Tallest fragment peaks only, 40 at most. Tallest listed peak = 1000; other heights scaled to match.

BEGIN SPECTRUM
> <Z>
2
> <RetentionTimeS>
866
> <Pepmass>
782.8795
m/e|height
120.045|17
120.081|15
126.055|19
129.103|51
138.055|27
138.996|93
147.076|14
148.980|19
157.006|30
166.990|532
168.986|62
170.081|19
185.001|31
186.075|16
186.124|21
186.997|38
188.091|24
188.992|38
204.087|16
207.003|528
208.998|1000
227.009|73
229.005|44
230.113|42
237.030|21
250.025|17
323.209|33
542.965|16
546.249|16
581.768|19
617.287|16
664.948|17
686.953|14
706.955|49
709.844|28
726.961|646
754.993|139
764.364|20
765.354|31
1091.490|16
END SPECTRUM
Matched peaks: y1 +Q = 147.076; b9 = 1091.490; b9^2 = 546.249; b10^2 +A = 581.768; b11^2 +A = 617.287; b13^2 +GK = 709.844; Imm-F = 120.081
Best candidate: GFFTERSHEAAGKQ, probability 0.90
Modifications: none
Molecular formula: C68H101N21O22
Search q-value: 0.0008
Protein's organism: Hermetia illucens
Order taken from the database: G1-E9, G12-K13

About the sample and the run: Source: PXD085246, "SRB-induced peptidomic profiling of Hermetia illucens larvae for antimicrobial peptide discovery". The sample was taken from Hermetia illucens. Experimental condition: material: whole larvae; time: fifth-instar larvae, 24 h after challenge; treatment: untreated control; extract: 8 M urea lysate, ultrafiltration filtrate (peptides). No protease was added before measurement. The measurements used Q Exactive HF-X as the mass spectrometer and HCD for fragmentation.